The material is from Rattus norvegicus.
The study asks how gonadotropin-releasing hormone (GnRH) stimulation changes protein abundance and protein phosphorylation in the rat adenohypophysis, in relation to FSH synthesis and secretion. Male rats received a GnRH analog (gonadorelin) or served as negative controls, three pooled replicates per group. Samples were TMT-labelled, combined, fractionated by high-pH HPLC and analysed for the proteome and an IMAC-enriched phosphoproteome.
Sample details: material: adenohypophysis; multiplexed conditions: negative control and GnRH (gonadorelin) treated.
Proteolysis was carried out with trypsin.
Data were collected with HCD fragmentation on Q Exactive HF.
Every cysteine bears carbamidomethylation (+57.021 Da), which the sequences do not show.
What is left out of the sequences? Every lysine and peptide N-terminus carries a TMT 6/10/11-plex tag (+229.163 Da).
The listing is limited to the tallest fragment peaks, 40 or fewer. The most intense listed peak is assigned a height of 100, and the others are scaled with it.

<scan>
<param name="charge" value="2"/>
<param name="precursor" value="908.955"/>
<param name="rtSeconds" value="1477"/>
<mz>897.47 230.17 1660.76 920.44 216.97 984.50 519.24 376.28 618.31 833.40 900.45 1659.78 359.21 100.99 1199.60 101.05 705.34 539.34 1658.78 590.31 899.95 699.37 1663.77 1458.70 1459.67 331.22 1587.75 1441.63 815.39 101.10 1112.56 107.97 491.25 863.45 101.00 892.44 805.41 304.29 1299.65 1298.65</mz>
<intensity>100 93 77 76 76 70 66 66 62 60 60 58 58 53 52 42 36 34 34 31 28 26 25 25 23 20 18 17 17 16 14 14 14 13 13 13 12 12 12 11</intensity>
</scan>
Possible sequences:
1. ECVSQSPTCYK (0.99)
Calculated monoisotopic mass: 1815.8901 Da
Matched intensity: 69%
Bonds covered: 9 of 10
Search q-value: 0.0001
Precursor neutral mass: 1815.895 Da
Residues the ladder does not order: P7-T8
Matched peaks: tag ion at 230.17, a1 at 331.22, b1 at 359.21, y1 at 376.28, a2 at 491.25, b2 at 519.24, y2 at 539.34, a3 at 590.31, b3 at 618.31, y3 at 699.37, b4 at 705.34, a5 at 805.41, b5-H2O at 815.39, b5 at 833.40, a6 at 892.44, y5 at 897.47, precursor-H2O^2 at 899.95, precursor-NH3^2 at 900.45, b6 at 920.44, y6 at 984.50, y7 at 1112.56, y8 at 1199.60, y9 at 1298.65, y9+i at 1299.65, b10 at 1441.63, y10 at 1458.70